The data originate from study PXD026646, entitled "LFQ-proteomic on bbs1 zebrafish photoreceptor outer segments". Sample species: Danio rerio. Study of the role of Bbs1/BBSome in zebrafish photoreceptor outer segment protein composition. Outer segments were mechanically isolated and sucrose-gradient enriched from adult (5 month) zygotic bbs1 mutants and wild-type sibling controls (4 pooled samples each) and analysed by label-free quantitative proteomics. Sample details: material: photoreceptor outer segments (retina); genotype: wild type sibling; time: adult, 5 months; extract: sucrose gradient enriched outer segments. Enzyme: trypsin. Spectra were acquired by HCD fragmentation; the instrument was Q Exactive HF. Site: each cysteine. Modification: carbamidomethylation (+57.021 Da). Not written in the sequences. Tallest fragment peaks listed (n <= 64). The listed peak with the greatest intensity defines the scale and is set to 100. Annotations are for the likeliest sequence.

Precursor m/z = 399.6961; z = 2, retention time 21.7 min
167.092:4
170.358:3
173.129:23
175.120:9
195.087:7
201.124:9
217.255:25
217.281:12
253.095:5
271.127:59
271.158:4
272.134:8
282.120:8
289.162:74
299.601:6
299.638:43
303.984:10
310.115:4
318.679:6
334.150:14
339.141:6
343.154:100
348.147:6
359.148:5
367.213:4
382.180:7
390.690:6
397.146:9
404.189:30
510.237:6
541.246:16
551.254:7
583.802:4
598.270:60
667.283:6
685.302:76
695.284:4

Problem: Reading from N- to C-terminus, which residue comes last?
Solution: R = arginine.

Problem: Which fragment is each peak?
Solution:
175.120  y1 +R
289.162  y2 +N
404.189  y3 +D
541.246  y4 +H
271.127  y4(2+)
598.270  y5 +G
299.638  y5(2+)
685.302  y6 +S
343.154  y6(2+)
201.124  b2 +LS
272.134  y2-NH3
334.150  y6-H2O(2+)
173.129  a2
390.690  precursor-H2O(2+)
167.092  GH-CO internal
195.087  GH internal
253.095  HD internal
282.120  SGH internal
310.115  GHD internal
397.146  SGHD internal

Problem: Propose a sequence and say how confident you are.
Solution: LSGHDNR
Confidence: 0.99
Also possible: nothing close

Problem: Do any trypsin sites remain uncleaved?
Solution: No missed sites.

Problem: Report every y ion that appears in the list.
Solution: y1, y2, y3, y4, y5 and y6.

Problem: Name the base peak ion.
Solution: m/z 343.154 represents y6(2+), namely the last 6 residues (SGHDNR), charge 2+.